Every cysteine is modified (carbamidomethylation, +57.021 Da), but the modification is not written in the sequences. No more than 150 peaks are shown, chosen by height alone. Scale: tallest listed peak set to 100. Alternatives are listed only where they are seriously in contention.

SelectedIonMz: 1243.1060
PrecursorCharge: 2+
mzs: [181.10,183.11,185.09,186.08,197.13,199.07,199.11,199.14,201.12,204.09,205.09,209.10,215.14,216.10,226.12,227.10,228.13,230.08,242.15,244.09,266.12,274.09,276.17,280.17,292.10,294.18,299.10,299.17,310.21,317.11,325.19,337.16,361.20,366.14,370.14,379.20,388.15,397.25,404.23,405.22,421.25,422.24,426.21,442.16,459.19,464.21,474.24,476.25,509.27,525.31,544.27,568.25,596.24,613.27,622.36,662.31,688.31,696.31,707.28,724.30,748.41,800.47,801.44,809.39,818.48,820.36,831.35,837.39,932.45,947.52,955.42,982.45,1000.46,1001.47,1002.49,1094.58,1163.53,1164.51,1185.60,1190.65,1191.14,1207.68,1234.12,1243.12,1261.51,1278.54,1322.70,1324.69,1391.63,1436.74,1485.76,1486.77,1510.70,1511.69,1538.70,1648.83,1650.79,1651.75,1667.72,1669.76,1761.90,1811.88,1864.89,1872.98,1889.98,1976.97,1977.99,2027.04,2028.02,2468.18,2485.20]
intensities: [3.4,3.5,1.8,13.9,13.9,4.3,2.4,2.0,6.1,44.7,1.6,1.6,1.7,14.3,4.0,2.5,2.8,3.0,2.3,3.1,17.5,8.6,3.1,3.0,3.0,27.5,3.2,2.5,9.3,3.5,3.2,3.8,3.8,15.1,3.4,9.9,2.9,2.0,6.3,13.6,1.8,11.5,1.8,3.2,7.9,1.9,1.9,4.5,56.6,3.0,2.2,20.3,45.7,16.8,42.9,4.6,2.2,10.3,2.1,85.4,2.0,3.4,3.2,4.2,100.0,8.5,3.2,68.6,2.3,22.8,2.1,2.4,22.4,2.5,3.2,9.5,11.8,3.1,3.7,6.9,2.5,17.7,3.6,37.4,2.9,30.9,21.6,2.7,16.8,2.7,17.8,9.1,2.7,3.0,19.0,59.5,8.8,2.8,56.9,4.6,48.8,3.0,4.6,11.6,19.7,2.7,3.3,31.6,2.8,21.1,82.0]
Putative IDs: {"DNSAAHQIYYDLFEPVLSQFK": "99%"}
PTMs: none | Formula: C115H165N27O35 | Precursor error: +0.5 ppm | Bond coverage: 18 of 20 | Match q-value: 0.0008 | Protein match: Protein FAM151A (Fam151a, Q8QZW3) | Taxon: Mus musculus | Observed mass: 2484.197 Da | Order taken from the database: P15-V16, F20-K21
Labelled peaks: 183.11 -> LS-H2O internal; 197.13 -> PV internal; 199.11 -> EP-CO internal; 201.12 -> LS internal; 209.10 -> AH internal; 216.10 -> SQ internal; 227.10 -> EP internal; 230.08 -> b2; 242.15 -> QI internal; 266.12 -> HQ internal; 276.17 -> y2-H2O; 294.18 -> y2; 299.10 -> b3-H2O; 310.21 -> PVL internal; 317.11 -> b3; 337.16 -> AHQ internal; 370.14 -> b4-H2O; 388.15 -> b4; 404.23 -> y3-H2O; 405.22 -> y3-NH3; 422.24 -> y3; 442.16 -> b5-NH3; 459.19 -> b5; 476.25 -> LSQF internal; 509.27 -> y4; 525.31 -> PVLSQ internal; 568.25 -> a6; 596.24 -> b6; 622.36 -> y5; 696.31 -> b12(2+); 707.28 -> b7-NH3; 724.30 -> b7; 800.47 -> y7-H2O; 801.44 -> y7-NH3; 809.39 -> a8; 818.48 -> y7; 820.36 -> b8-NH3; 837.39 -> b8; 947.52 -> y8; 982.45 -> b9-H2O; 1000.46 -> b9; 1094.58 -> y9; 1163.53 -> b10; 1185.60 -> y20(2+); 1190.65 -> y10-NH3; 1207.68 -> y10; 1234.12 -> prec-H2O(2+); 1261.51 -> b11-NH3; 1278.54 -> b11; 1322.70 -> y11; 1391.63 -> b12; 1485.76 -> y12; 1510.70 -> a13; 1538.70 -> b13; 1648.83 -> y13; 1667.72 -> b14; 1761.90 -> y14; 1889.98 -> y15; 1976.97 -> b17; 2027.04 -> y16; 2485.20 -> prec

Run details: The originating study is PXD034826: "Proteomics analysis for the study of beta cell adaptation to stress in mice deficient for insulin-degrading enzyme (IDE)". The specimen is from Mus musculus. Experimental condition: strain: NOD; material: pancreatic islets. The peptides result from digestion with trypsin. Mass spectrometer: timsTOF. Fragment peaks have been charge-reduced to 1+ wherever their charge could be determined.